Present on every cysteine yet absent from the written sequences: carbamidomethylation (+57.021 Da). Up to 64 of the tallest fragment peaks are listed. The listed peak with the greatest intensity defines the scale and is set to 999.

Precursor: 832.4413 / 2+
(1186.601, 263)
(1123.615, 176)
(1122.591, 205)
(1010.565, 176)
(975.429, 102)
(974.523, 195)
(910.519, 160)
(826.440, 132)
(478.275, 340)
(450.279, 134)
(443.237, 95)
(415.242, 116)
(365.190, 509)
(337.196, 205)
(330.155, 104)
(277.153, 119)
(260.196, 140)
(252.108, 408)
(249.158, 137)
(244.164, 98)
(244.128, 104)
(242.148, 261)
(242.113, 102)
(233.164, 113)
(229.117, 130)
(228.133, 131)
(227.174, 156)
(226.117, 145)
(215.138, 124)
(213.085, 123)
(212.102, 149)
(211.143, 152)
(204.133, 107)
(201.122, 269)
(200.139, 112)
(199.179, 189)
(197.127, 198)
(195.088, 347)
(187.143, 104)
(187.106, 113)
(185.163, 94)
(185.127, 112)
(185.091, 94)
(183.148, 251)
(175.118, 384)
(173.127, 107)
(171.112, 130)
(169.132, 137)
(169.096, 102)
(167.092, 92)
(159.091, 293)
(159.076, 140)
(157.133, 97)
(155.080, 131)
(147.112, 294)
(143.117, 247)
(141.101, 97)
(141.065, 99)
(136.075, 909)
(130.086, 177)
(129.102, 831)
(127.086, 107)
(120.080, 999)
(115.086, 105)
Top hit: GHGLIPDPEM[+15.9949]LLDLK
Assignment confidence: 99%
Other possibilities: none in contention
Modified residues: oxidation on M10 | Elemental formula: C74H122N18O23S | Calculated monoisotopic mass: 1662.8651 Da | Precursor mass error: +1.8 ppm | Explained intensity: 32% | Backbone bonds with an ion: 7 of 14 | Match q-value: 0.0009
Identified fragments:
- 147.112: y1+
- 260.196: y2+
- 974.523: y8+
- 1186.601: y10+
- 195.088: b2+
- 252.108: b3+
- 365.190: b4+
- 478.275: b5+
- 129.102: y1-H2O+
- 130.086: y1-NH3+
- 910.519: y8-CH4SO+
- 167.092: a2+
- 337.196: a4+
- 450.279: a5+

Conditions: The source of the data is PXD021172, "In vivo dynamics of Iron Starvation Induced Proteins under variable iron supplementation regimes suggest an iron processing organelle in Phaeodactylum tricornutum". organism=Phaeodactylum tricornutum. Conditions of this sample: material: cells. The proteins were cleaved with trypsin. The spectra were recorded on Q Exactive Plus.